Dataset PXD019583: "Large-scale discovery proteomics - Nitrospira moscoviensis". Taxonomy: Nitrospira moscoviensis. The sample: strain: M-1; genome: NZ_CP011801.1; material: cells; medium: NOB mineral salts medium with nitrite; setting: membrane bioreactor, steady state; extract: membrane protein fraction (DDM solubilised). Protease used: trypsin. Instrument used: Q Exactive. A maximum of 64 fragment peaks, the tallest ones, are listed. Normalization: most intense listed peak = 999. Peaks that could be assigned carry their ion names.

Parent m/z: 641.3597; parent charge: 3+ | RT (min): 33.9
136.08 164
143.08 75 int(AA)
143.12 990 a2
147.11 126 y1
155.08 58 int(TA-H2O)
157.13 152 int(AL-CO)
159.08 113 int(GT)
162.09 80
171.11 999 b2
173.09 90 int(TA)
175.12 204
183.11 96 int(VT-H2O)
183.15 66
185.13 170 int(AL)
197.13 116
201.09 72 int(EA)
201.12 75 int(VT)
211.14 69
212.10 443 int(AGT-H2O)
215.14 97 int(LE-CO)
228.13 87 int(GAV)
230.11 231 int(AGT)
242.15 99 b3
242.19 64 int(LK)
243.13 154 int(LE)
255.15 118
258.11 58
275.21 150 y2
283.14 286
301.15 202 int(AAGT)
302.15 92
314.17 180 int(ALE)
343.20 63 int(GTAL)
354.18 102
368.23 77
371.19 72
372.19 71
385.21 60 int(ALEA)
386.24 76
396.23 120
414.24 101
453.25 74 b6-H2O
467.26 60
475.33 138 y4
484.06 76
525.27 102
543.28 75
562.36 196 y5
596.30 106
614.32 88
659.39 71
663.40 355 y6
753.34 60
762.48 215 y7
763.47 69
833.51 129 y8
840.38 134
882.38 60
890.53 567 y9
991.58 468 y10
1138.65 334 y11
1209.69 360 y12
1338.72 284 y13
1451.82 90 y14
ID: VAAGTALEAFTGAVTSSLKK, probability 0.99
PTMs: none; Chemical formula: C85H144N22O28; Calculated monoisotopic mass: 1921.0520 Da; Precursor mass error: +2.7 ppm; Explained intensity: 74%; Bond coverage: 15 of 19; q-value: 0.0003; Protein match: HU, DNA-binding transcriptional regulator, beta subunit (hupB, A0A0K2G735); Protein positions: 19-38; Organism: Nitrospira moscoviensis; Measured neutral mass: 1921.057 Da